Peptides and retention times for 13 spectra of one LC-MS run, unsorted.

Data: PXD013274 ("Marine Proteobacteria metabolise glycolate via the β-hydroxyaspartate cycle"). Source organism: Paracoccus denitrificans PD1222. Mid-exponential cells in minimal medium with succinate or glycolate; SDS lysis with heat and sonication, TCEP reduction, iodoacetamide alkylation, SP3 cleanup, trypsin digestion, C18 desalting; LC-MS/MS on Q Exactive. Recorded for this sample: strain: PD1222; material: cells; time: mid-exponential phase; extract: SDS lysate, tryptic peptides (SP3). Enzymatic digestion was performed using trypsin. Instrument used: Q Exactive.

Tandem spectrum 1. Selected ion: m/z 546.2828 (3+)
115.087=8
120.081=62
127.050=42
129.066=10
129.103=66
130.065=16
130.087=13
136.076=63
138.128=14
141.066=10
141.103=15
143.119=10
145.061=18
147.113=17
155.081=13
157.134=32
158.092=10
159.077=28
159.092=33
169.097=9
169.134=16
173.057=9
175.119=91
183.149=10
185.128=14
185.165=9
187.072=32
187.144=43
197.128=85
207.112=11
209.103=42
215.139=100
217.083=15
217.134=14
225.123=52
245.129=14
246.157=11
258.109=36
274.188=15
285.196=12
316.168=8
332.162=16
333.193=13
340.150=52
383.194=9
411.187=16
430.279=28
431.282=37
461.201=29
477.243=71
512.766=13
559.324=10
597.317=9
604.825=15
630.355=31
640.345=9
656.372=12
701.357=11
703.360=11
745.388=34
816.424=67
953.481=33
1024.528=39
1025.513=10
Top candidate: ELDAAIAHADAEIAAR (confidence 99%)
Peak assignments:
* 175.119 = y1
* 246.157 = y2
* 430.279 = y4
* 559.324 = y5
* 630.355 = y6
* 745.388 = y7
* 816.424 = y8
* 953.481 = y9
* 477.243 = y9 2+
* 1024.528 = y10
* 512.766 = y10 2+
* 604.825 = y12 2+
* 640.345 = y13 2+
* 158.092 = y1-NH3
* 225.123 = b2-H2O
* 340.150 = b3-H2O
* 411.187 = b4-H2O
* 215.139 = a2
* 258.109 = internal DAA
Recorded at 66.2 min

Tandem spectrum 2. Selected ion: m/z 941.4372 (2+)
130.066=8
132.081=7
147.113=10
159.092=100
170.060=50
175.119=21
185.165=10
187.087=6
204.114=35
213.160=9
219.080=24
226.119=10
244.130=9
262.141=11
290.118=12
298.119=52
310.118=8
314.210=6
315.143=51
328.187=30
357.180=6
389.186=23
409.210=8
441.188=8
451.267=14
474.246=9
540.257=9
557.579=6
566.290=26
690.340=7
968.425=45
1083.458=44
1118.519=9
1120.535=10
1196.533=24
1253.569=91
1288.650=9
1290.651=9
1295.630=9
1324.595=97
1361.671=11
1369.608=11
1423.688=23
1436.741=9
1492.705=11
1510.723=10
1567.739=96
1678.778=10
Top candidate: WQGSVAGLDSAEDDYLR (confidence 99%)
Peak assignments:
* 175.119 = y1
* 451.267 = y3
* 566.290 = y4
* 968.425 = y8
* 1083.458 = y9
* 1196.533 = y10
* 1253.569 = y11
* 1324.595 = y12
* 1423.688 = y13
* 1510.723 = y14
* 1567.739 = y15
* 315.143 = b2
* 1492.705 = y14-H2O
* 1678.778 = y16-NH3
* 298.119 = b2-NH3
* 441.188 = b4-H2O
* 540.257 = b5-H2O
* 226.119 = internal GSV-H2O
* 244.130 = internal GSV
* 357.180 = internal AGLD
* 159.092 = immonium W
Recorded at 74.6 min

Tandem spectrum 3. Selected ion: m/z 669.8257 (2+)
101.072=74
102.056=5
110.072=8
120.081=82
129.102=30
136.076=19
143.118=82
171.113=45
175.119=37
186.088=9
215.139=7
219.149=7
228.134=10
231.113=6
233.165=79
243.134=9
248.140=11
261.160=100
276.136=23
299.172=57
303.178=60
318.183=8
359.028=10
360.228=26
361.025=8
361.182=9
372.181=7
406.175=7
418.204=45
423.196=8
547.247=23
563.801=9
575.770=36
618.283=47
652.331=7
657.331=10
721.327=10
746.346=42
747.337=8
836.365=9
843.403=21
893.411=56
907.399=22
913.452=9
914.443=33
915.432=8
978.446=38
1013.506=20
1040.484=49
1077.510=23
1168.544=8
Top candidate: AVQFFQAEDGAR (confidence 99%)
Peak assignments:
* 175.119 = y1
* 303.178 = y3
* 418.204 = y4
* 547.247 = y5
* 618.283 = y6
* 746.346 = y7
* 893.411 = y8
* 1040.484 = y9
* 1168.544 = y10
* 171.113 = b2
* 299.172 = b3
* 575.770 = y10-H2O 2+
* 143.118 = a2
* 228.134 = internal VQ
* 248.140 = internal QF-CO
* 276.136 = internal QF
* 101.072 = immonium Q
* 102.056 = immonium E
* 120.081 = immonium F
Recorded at 52.0 min

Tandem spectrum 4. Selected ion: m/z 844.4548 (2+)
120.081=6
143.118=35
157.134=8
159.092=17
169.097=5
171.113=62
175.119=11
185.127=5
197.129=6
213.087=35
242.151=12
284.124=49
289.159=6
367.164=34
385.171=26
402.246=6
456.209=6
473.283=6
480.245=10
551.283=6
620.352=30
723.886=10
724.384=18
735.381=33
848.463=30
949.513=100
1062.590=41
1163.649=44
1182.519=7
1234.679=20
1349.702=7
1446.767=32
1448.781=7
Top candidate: GIAPDATITLDFALNR (confidence 99%)
Peak assignments:
* 175.119 = y1
* 289.159 = y2
* 402.246 = y3
* 473.283 = y4
* 620.352 = y5
* 735.381 = y6
* 848.463 = y7
* 949.513 = y8
* 1062.590 = y9
* 1163.649 = y10
* 1234.679 = y11
* 1349.702 = y12
* 1446.767 = y13
* 723.886 = y13 2+
* 171.113 = b2
* 242.151 = b3
* 143.118 = a2
* 157.134 = internal IA-CO
* 169.097 = internal AP
* 185.127 = internal IA
* 213.087 = internal PD
* 284.124 = internal APD
* 385.171 = internal PDAT
* 120.081 = immonium F
Recorded at 104.0 min

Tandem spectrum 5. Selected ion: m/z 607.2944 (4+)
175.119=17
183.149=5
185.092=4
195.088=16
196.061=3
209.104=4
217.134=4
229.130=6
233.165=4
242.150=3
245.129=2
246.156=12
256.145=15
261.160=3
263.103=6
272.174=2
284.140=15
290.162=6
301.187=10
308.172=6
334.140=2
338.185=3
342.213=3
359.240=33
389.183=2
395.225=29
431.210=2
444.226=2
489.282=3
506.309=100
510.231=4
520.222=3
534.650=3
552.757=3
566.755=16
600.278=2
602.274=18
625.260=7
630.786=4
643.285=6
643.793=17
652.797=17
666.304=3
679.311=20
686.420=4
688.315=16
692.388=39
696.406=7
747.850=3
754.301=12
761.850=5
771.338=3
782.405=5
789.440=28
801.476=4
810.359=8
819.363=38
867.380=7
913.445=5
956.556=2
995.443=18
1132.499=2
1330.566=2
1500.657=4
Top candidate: HGLSDDEIQHATAFDPWFLAR (confidence 99%)
Peak assignments:
* 175.119 = y1
* 246.156 = y2
* 359.240 = y3
* 506.309 = y4
* 692.388 = y5
* 789.440 = y6
* 395.225 = y6 2+
* 195.088 = b2
* 308.172 = b3
* 510.231 = b5
* 625.260 = b6
* 754.301 = b7
* 867.380 = b8
* 995.443 = b9
* 1132.499 = b10
* 566.755 = b10 2+
* 602.274 = b11 2+
* 652.797 = b12 2+
* 688.315 = b13 2+
* 761.850 = b14 2+
* 819.363 = b15 2+
* 229.130 = y2-NH3
* 342.213 = y3-NH3
* 489.282 = y4-NH3
* 338.185 = y5-NH3 2+
* 444.226 = y7-NH3 2+
* 290.162 = b3-H2O
* 643.793 = b12-H2O 2+
* 679.311 = b13-H2O 2+
* 810.359 = b15-H2O 2+
* 209.104 = internal HA
* 233.165 = internal FL-CO
* 242.150 = internal IQ
* 256.145 = internal PW-CO
* 261.160 = internal FL
* 263.103 = internal FD
* 284.140 = internal PW
* 334.140 = internal AFD
* 431.210 = internal PWF
Recorded at 98.7 min

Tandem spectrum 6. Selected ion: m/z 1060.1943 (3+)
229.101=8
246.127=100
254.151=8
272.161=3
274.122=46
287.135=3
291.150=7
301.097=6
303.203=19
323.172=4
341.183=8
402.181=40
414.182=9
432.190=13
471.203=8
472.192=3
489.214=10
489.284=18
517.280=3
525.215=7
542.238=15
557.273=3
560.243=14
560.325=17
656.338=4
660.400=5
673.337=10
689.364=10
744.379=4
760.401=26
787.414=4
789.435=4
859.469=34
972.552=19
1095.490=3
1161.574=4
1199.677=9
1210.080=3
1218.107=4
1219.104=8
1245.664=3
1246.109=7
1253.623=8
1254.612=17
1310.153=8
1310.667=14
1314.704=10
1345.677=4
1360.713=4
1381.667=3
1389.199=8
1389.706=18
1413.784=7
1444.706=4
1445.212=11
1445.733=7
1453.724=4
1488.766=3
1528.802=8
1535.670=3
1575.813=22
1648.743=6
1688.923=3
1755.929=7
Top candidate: C(cam)LQSAIANAENNHNLDVDNLIVAEAWVGK (confidence 99%)
Peak assignments:
* 303.203 = y3
* 489.284 = y4
* 560.325 = y5
* 689.364 = y6
* 760.401 = y7
* 859.469 = y8
* 972.552 = y9
* 1199.677 = y11
* 1314.704 = y12
* 1413.784 = y13
* 1528.802 = y14
* 1755.929 = y16
* 1218.107 = y22 2+
* 1253.623 = y23 2+
* 1345.677 = y25 2+
* 1389.199 = y26 2+
* 274.122 = b2
* 402.181 = b3
* 489.214 = b4
* 560.243 = b5
* 673.337 = b6
* 744.379 = b7
* 1210.080 = b22 2+
* 1444.706 = y27-NH3 2+
* 471.203 = b4-H2O
* 472.192 = b4-NH3
* 542.238 = b5-H2O
* 1095.490 = b20-NH3 2+
* 246.127 = a2
* 254.151 = internal SAI-H2O
* 272.161 = internal SAI
* 287.135 = internal QSA
* 1389.706 = y26 2+ isotope
* 1445.212 = y27-NH3 2+ isotope
Recorded at 111.7 min

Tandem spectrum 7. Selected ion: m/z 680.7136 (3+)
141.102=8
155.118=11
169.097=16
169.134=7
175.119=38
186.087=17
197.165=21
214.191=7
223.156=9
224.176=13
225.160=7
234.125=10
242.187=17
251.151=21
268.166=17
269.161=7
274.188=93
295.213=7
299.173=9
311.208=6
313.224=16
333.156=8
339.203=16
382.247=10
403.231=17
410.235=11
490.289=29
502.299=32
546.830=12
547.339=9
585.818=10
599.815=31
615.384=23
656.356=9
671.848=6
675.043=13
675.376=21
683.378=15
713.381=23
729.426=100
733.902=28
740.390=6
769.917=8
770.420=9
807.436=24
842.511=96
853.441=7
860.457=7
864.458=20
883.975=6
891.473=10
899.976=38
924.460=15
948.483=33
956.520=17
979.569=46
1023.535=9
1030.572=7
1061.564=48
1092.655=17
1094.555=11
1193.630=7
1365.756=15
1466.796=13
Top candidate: KLANFTGSELHLNIVEVR (confidence 99%)
Peak assignments:
* 175.119 = y1
* 274.188 = y2
* 403.231 = y3
* 502.299 = y4
* 615.384 = y5
* 729.426 = y6
* 842.511 = y7
* 979.569 = y8
* 490.289 = y8 2+
* 1092.655 = y9
* 546.830 = y9 2+
* 1365.756 = y12
* 683.378 = y12 2+
* 1466.796 = y13
* 733.902 = y13 2+
* 807.436 = y14 2+
* 864.458 = y15 2+
* 899.976 = y16 2+
* 956.520 = y17 2+
* 242.187 = b2
* 313.224 = b3
* 675.376 = b6
* 948.483 = b9
* 1061.564 = b10
* 599.815 = b11 2+
* 656.356 = b12 2+
* 713.381 = b13 2+
* 769.917 = b14 2+
* 883.975 = b16 2+
* 224.176 = b2-H2O
* 225.160 = b2-NH3
* 295.213 = b3-H2O
* 214.191 = a2
* 675.043 = p-NH3 3+
* 186.087 = internal AN
* 223.156 = internal LH-CO
* 251.151 = internal LH
* 299.173 = internal LAN
* 333.156 = internal ANF
Probable second peptide in the scan: APVAVANFLM(ox)NAK/2 at m/z 681.37, with b2 169.097, b3 268.166, b4 339.203, b8 770.420, y8 924.460, y9 1023.535, y11 1193.630
Recorded at 77.9 min

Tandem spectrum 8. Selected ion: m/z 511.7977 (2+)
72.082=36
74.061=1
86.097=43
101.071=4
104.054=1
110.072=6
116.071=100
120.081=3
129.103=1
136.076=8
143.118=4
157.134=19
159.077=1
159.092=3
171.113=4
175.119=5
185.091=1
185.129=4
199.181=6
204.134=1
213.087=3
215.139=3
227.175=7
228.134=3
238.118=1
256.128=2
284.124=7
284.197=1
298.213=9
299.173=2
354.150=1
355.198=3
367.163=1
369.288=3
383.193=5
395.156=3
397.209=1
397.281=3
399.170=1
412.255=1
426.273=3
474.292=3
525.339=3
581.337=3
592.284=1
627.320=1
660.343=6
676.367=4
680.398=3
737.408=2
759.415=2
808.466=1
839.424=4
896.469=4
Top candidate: LLAVQPDAVP (confidence 99%)
Peak assignments:
* 116.071 = y1
* 215.139 = y2
* 227.175 = b2
* 298.213 = b3
* 397.281 = b4
* 525.339 = b5
* 383.193 = y4-H2O
* 199.181 = a2
* 369.288 = a4
* 143.118 = internal AV-CO
* 157.134 = internal LA-CO
* 171.113 = internal AV
* 185.091 = internal PD-CO
* 185.129 = internal LA
* 213.087 = internal PD
* 228.134 = internal VQ
* 284.124 = internal PDA
* 284.197 = internal LAV
* 299.173 = internal AVQ
* 412.255 = internal LAVQ
* 72.082 = immonium V
* 86.097 = immonium L/I
* 101.071 = immonium Q
Recorded at 74.9 min

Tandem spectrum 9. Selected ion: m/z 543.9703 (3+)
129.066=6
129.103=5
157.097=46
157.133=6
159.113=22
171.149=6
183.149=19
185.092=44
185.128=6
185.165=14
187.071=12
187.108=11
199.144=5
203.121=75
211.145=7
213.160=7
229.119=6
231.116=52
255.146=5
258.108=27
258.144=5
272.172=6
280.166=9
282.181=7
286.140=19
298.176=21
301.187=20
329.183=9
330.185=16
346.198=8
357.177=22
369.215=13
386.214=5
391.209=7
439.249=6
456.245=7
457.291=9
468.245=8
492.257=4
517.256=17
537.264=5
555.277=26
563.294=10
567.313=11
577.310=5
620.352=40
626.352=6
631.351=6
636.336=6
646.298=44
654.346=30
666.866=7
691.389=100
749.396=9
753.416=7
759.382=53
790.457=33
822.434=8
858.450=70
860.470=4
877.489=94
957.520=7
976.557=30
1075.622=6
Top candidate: SPIAGEVVSVAYRPGK (confidence 99%)
Peak assignments:
* 301.187 = y3
* 457.291 = y4
* 620.352 = y5
* 691.389 = y6
* 346.198 = y6 2+
* 790.457 = y7
* 877.489 = y8
* 439.249 = y8 2+
* 976.557 = y9
* 1075.622 = y10
* 631.351 = y12 2+
* 666.866 = y13 2+
* 185.092 = b2
* 298.176 = b3
* 369.215 = b4
* 555.277 = b6
* 654.346 = b7
* 753.416 = b8
* 129.103 = y1-H2O
* 187.108 = y2-NH3
* 860.470 = y8-NH3
* 280.166 = b3-H2O
* 537.264 = b6-H2O
* 636.336 = b7-H2O
* 822.434 = b9-H2O
* 157.097 = a2
* 626.352 = a7
* 129.066 = internal AG
* 157.133 = internal IA-CO
* 171.149 = internal VV-CO
* 183.149 = internal PI-CO
* 185.128 = internal IA
* 187.071 = internal GE
* 199.144 = internal VV
* 211.145 = internal PI
* 229.119 = internal EV
* 258.108 = internal AGE
* 258.144 = internal SVA
* 282.181 = internal PIA
* 286.140 = internal GEV
* 357.177 = internal AGEV
* 391.209 = internal AYR
* 468.245 = internal PIAGE
* 567.313 = internal PIAGEV
Recorded at 55.2 min

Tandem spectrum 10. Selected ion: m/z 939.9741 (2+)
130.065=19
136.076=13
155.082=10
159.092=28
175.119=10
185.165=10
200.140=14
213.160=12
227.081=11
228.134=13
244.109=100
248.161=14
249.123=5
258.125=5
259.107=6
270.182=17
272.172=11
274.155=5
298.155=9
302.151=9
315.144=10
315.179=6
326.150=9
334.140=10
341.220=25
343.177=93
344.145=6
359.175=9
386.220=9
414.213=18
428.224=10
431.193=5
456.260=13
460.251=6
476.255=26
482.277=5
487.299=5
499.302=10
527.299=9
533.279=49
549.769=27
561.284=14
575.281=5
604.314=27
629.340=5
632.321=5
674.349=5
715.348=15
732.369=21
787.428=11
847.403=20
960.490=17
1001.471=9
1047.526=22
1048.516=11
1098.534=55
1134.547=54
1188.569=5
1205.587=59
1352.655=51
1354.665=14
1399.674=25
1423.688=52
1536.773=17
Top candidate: WGVIAFASSLDQAGPMTK (confidence 99%)
Peak assignments:
* 248.161 = y2
* 476.255 = y4
* 533.279 = y5
* 604.314 = y6
* 732.369 = y7
* 847.403 = y8
* 960.490 = y9
* 1047.526 = y10
* 1134.547 = y11
* 1205.587 = y12
* 1352.655 = y13
* 1423.688 = y14
* 1536.773 = y15
* 244.109 = b2
* 343.177 = b3
* 456.260 = b4
* 527.299 = b5
* 715.348 = y7-NH3
* 1188.569 = y12-NH3
* 315.179 = a3
* 499.302 = a5
* 155.082 = internal GP
* 185.165 = internal VI-CO
* 213.160 = internal VI
* 270.182 = internal GVI
* 341.220 = internal GVIA
* 159.092 = immonium W
Recorded at 108.9 min

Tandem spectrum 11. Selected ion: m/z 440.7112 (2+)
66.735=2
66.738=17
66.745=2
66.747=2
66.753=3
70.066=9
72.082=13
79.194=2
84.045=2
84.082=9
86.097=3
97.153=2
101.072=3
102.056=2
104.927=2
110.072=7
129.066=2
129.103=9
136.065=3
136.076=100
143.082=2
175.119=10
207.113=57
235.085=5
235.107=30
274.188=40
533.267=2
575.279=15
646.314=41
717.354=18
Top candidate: YAAGEDVR (confidence 99%)
Peak assignments:
* 175.119 = y1
* 274.188 = y2
* 575.279 = y5
* 646.314 = y6
* 717.354 = y7
* 235.107 = b2
* 207.113 = a2
* 101.072 = internal AG-CO
* 129.066 = internal AG
* 143.082 = internal AA
* 72.082 = immonium V
* 84.045 = immonium E-H2O
* 102.056 = immonium E
* 136.076 = immonium Y
Recorded at 12.9 min

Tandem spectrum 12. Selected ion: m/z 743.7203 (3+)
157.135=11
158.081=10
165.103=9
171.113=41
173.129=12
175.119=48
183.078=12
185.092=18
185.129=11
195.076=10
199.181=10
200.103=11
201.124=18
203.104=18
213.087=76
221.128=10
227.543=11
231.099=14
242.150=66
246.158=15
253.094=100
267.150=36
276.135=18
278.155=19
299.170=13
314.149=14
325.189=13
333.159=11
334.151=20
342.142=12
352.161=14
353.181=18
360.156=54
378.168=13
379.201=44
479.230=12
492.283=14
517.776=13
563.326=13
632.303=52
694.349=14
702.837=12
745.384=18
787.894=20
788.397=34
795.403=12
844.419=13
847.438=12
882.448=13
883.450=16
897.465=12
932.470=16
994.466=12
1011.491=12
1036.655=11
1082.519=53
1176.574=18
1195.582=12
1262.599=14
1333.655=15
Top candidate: HDVIAFLTHLAEHIGAEEAR (confidence 99%)
Peak assignments:
* 175.119 = y1
* 246.158 = y2
* 632.303 = y6
* 745.384 = y7
* 882.448 = y8
* 1011.491 = y9
* 1082.519 = y10
* 847.438 = y15 2+
* 253.094 = b2
* 352.161 = b3
* 517.776 = b9 2+
* 994.466 = y9-NH3
* 334.151 = b3-H2O
* 242.150 = internal IGA
Recorded at 118.6 min

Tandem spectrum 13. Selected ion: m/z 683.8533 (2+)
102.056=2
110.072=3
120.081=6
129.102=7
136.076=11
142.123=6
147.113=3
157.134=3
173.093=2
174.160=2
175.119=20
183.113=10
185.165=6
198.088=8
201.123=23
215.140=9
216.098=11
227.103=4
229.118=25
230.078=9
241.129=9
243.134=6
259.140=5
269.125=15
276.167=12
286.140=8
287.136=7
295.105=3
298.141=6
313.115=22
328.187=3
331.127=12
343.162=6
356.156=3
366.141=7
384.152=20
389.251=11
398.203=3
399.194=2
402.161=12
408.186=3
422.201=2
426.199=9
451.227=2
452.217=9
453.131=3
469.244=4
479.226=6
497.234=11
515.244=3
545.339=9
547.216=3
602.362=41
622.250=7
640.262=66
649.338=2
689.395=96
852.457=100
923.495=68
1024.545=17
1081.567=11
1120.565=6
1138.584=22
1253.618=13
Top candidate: LDGGTAYSGGVITR (confidence 99%)
Peak assignments:
* 175.119 = y1
* 276.167 = y2
* 389.251 = y3
* 545.339 = y5
* 602.362 = y6
* 689.395 = y7
* 852.457 = y8
* 923.495 = y9
* 1024.545 = y10
* 1081.567 = y11
* 1138.584 = y12
* 1253.618 = y13
* 229.118 = b2
* 286.140 = b3
* 343.162 = b4
* 515.244 = b6
* 259.140 = y2-NH3
* 1120.565 = y12-H2O
* 426.199 = b5-H2O
* 497.234 = b6-H2O
* 201.123 = a2
* 173.093 = internal TA
* 198.088 = internal GGT-H2O
* 215.140 = internal IT
* 216.098 = internal GGT
* 230.078 = internal DGG
* 287.136 = internal GGTA
* 331.127 = internal DGGT
* 136.076 = immonium Y
Recorded at 37.5 min